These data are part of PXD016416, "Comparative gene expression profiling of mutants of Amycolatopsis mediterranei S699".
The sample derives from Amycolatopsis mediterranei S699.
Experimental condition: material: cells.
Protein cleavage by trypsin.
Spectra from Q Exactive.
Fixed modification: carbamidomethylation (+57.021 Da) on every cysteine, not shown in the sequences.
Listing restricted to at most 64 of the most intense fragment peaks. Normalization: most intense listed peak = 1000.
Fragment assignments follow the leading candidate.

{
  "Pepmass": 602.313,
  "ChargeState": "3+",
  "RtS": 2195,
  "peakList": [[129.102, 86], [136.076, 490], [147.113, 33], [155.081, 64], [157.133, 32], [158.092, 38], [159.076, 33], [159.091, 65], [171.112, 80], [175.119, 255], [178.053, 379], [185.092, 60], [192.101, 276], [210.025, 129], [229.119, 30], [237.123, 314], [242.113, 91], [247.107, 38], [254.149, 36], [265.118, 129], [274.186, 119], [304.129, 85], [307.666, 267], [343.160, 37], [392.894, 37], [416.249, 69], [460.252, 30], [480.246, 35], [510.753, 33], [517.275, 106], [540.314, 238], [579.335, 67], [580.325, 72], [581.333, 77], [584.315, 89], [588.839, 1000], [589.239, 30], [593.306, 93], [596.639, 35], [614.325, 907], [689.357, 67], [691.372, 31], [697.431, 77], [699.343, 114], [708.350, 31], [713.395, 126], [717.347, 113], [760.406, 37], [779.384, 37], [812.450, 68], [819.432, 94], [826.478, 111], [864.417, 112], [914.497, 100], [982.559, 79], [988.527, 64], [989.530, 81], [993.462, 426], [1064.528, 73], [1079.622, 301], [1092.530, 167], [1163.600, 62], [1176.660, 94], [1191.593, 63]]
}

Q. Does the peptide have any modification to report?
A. None.

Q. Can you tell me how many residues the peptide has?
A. It has 17 residues.

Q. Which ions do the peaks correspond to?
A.
  175.119 y1
  274.186 y2
  460.252 y4
  517.275 y5
  614.325 y6
  307.666 y6²⁺
  713.395 y7
  812.450 y8
  717.347 b7
  864.417 b8
  993.462 b9
  1092.530 b10
  1191.593 b11
  158.092 y1-NH3
  699.343 b7-H2O
  689.357 a7
  1163.600 a11
  596.639 p-NH3³⁺
  254.149 internal VPG
  343.160 internal GGEV

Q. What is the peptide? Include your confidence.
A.
1. RVESGTSFEVVPGGEVR (near certain, 99%)

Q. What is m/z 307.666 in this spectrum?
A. m/z 307.666 is y6²⁺: the last 6 residues (PGGEVR), charge 2+.